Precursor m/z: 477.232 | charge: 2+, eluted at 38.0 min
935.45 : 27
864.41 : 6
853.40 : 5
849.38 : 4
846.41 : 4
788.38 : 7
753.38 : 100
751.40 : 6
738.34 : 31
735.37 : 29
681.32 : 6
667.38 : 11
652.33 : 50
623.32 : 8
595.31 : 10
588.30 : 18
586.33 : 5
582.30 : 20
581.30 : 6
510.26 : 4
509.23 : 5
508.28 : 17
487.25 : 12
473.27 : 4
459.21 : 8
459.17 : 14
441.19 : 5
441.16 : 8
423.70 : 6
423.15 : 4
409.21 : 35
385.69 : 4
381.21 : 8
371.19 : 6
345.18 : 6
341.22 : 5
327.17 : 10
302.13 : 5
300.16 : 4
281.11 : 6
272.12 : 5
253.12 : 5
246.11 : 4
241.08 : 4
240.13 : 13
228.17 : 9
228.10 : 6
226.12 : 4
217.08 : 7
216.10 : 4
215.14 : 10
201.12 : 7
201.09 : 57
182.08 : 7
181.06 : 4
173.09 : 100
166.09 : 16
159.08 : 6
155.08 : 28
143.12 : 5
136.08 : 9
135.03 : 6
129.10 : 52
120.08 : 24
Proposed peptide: AETGSVKDF (99%)
Modifications: none | Chemical formula: C41H64N10O16 | Theoretical neutral mass: 952.4502 Da | Source protein: Ataxin-7-like protein 3B (ATXN7L3B, Q96GX2) | Protein positions: 51-59 | Protein's organism: Homo sapiens | Precursor neutral mass: 952.449 Da | Order not fixed by the main ion series: A1-E2
Marked peaks: Imm-F (120.08), int. TG (159.08), y1 (166.09), a2 (173.09), b2 (201.09), int. TGS-H2O (228.10), int. VK (228.17), int. TGS (246.11), y2 (281.11), b3 (302.13), int. TGSV (345.18), b8-H2O++ (385.69), y3 (409.21), y4 (508.28), y5 (595.31), y6 (652.33), y7-H2O (735.37), y7 (753.38), b8 (788.38), y8-H2O (864.41)
Apparently also in the isolation window: AEVAAEKSF (2+, m/z 476.24): y2 (253.12), b3 (300.16), b4 (371.19), y3 (381.21), y4 (510.26), y5 (581.30), y7 (751.40)

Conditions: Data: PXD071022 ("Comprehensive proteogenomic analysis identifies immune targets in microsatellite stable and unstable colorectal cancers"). Origin (species): Homo sapiens. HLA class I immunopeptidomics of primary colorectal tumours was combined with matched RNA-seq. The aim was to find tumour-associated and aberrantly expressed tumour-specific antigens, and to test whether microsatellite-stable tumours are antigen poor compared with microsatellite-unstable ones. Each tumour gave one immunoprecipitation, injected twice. Recorded for this sample: material: primary tumor tissue (large intestine); clinical group: colorectal adenocarcinoma; extract: HLA class I peptides (W6/32 immunoprecipitation). Protease digestion: not performed. These spectra were measured on Orbitrap Ascend.